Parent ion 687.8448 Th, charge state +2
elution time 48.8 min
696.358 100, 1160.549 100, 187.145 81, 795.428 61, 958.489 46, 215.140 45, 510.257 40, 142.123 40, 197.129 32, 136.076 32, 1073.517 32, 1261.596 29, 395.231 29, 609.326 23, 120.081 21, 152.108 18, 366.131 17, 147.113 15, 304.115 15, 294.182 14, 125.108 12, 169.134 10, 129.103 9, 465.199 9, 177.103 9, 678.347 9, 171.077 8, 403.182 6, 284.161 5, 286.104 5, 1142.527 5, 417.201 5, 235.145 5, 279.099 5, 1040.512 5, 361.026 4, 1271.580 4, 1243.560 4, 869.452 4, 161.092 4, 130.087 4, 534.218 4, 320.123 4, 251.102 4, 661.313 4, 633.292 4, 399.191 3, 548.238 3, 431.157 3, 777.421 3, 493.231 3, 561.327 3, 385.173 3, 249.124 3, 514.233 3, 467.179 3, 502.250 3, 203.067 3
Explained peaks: 120.081 = immonium F, 129.103 = y1-H2O, 130.087 = y1-NH3, 136.076 = immonium Y, 147.113 = y1, 187.145 = a2, 197.129 = b2-H2O, 203.067 = int SD, 215.140 = b2, 249.124 = int TF, 251.102 = int DY-CO, 279.099 = int DY, 284.161 = b3-H2O, 286.104 = int TSD-H2O, 294.182 = y2, 304.115 = int TSD, 366.131 = int SDY, 395.231 = y3, 399.191 = b4-H2O, 403.182 = int SVDT, 417.201 = b4, 465.199 = int SDYV, 467.179 = int TSDY, 493.231 = y4-NH3, 510.257 = y4, 609.326 = y5, 678.347 = y6-H2O, 696.358 = y6, 777.421 = y7-H2O, 795.428 = y7, 958.489 = y8, 1073.517 = y9, 1160.549 = y10, 1261.596 = y11
Best candidate: LTSDYVSVDTFK (confidence 99%)
Mods: none | Error: +2.6 ppm | Explained intensity: 83% | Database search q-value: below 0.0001 | Source protein: Fumarate hydratase class I (fumB, Q57DG1) | Position in protein: 22-33 | Protein's organism: Brucella abortus | Order not shown by the fragments: none

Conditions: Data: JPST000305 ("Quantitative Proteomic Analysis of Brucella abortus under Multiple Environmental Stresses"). This sample is of Brucella abortus origin. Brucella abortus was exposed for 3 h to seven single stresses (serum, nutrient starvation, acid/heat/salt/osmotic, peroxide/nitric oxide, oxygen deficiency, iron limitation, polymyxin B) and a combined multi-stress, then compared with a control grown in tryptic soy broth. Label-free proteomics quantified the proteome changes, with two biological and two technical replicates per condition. Protease used: trypsin. The mass spectrometer was Q Exactive.